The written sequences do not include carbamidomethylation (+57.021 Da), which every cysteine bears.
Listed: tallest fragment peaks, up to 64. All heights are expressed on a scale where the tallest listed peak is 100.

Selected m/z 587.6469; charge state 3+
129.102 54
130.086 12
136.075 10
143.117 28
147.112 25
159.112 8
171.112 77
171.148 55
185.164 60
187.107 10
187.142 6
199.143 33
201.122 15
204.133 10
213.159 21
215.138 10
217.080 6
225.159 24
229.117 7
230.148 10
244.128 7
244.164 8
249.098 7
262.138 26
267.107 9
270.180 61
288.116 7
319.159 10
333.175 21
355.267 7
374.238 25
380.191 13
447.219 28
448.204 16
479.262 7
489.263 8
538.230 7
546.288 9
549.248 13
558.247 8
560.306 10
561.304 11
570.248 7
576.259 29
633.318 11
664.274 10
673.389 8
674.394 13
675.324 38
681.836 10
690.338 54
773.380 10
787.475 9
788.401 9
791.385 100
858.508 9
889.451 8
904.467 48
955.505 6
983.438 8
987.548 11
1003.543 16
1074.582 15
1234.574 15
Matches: {"VVVTKDETTLVEGAGDK": "tentative, 50%", "VVVTKDETTIVEGAGDK": "tentative, 50%"}
These differ only by I and L, which have the same mass.
Measured neutral mass: 1759.919 Da
Ions assigned (best match):
y1	147.112
y2	262.138
y3	319.159
y5	447.219
y6	576.259
y7	675.324
y9	889.451
y12	1234.574
y13++	681.836
b2	199.143
y1-H2O	129.102
y1-NH3	130.086
y2-H2O	244.128
y6-H2O	558.247
y15-NH3++	773.380
b9-H2O	955.505
a2	171.148

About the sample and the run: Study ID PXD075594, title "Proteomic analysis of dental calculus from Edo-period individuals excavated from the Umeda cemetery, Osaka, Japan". Sample conditions: organism: Homo sapiens; material: dental calculus (archaeological). Protein digestion was performed with trypsin. How were the spectra acquired? On Q Exactive Plus, using HCD.